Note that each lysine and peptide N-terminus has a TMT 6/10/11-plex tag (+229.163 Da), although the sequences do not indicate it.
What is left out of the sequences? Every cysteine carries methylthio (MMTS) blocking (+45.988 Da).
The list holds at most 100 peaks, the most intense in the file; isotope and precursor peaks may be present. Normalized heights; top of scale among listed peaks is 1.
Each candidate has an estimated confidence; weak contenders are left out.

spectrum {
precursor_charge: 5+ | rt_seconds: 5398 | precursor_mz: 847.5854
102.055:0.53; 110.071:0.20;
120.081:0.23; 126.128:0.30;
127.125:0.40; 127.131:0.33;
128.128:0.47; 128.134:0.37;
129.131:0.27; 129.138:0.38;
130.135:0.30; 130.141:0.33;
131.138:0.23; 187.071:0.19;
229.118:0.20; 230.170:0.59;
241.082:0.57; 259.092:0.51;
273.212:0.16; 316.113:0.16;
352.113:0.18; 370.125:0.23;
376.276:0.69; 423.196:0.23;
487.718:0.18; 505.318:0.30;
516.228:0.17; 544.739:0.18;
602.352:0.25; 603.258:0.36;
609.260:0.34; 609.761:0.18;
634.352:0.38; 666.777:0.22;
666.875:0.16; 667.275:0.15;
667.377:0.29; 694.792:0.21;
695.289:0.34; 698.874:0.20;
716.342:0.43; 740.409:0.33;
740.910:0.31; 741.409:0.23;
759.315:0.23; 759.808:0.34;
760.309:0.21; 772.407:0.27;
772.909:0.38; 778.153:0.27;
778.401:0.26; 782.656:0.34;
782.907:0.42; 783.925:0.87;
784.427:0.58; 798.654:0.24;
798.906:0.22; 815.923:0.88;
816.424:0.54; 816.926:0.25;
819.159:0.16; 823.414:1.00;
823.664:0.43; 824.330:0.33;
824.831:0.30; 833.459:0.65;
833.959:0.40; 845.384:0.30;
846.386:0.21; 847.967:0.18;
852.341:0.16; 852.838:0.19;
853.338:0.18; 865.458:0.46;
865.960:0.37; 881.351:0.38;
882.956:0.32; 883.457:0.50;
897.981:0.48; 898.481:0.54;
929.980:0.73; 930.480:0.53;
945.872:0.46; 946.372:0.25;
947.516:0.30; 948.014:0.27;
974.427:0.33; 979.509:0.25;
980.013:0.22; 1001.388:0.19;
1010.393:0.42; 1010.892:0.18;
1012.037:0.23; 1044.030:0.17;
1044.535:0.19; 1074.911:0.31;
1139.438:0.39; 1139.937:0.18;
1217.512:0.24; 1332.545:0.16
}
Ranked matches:
1) SCHLEEGGENGEEGGEEEEVEVSFEEKEM[Oxidation]EK (near certain, 99%)
PTMs: oxidation on M29 | Chemical formula: C166[13C]12H276N39[15N]3O70S3 | Mass error: +2.4 ppm | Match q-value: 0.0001 | Protein: Ryanodine receptor 1 (Ryr1, E9PZQ0) | Protein positions: 3733-3763 | Taxon: Mus musculus | Neutral mass: 4232.891 Da
What each peak is: 102.055 (imm(E)), 110.071 (imm(H)), 120.081 (imm(F)), 126.128 (reporter ion), 127.125 (reporter ion), 127.131 (reporter ion), 128.128 (reporter ion), 128.134 (reporter ion), 129.131 (reporter ion), 129.138 (reporter ion), 130.135 (reporter ion), 130.141 (reporter ion), 131.138 (reporter ion), 230.170 (tag ion), 316.113 (internal-EEG), 376.276 (y(1)), 423.196 (b(5)^2+), 487.718 (b(6)^2+), 505.318 (y(2)), 516.228 (b(7)^2+), 544.739 (b(8)^2+), 602.352 (y(6)-CH4SO^2+), 603.258 (b(3)), 609.260 (b(9)^2+), 609.761 (b(9)^2+ 13C), 634.352 (y(6)^2+), 666.875 (y(7)-CH4SO^2+), 694.792 (b(11)^2+), 695.289 (b(11)^2+ 13C), 698.874 (y(7)^2+), 716.342 (b(4)), 740.409 (y(8)-CH4SO^2+), 740.910 (y(8)-CH4SO^2+ 13C), 741.409 (y(8)-CH4SO^2+ 13C2), 759.315 (b(12)^2+), 772.407 (y(8)^2+), 772.909 (y(8)^2+ 13C), 783.925 (y(9)-CH4SO^2+), 784.427 (y(9)-CH4SO^2+ 13C), 815.923 (y(9)^2+), 816.424 (y(9)^2+ 13C), 816.926 (y(9)^2+ 13C2), 833.459 (y(10)-CH4SO^2+), 833.959 (y(10)-CH4SO^2+ 13C), 845.384 (b(5)), 846.386 (b(5) 13C), 852.341 (b(14)^2+), 852.838 (b(14)^2+ 13C), 853.338 (b(14)^2+ 13C2), 865.458 (y(10)^2+), 865.960 (y(10)^2+ 13C), 897.981 (y(11)-CH4SO^2+), 898.481 (y(11)-CH4SO^2+ 13C), 929.980 (y(11)^2+), 930.480 (y(11)^2+ 13C), 947.516 (y(12)-CH4SO^2+), 948.014 (y(12)-CH4SO^2+ 13C), 974.427 (b(6)), 979.509 (y(12)^2+), 980.013 (y(12)^2+ 13C), 1001.388 (b(17)-NH3^2+), 1012.037 (y(13)-CH4SO^2+), 1044.030 (y(13)^2+), 1044.535 (y(13)^2+ 13C), 1217.512 (b(9))

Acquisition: The biological material was derived from Mus musculus. The sample: strain: C57BL/6J; material: quadriceps muscle; extract: TiO2 phosphopeptide enrichment (acetyl-lysine flow-through); sex: male; mixed groups: young, aged, aged + Corylin, pooled reference. enzyme=trypsin. Spectrometer: Orbitrap Fusion Lumos.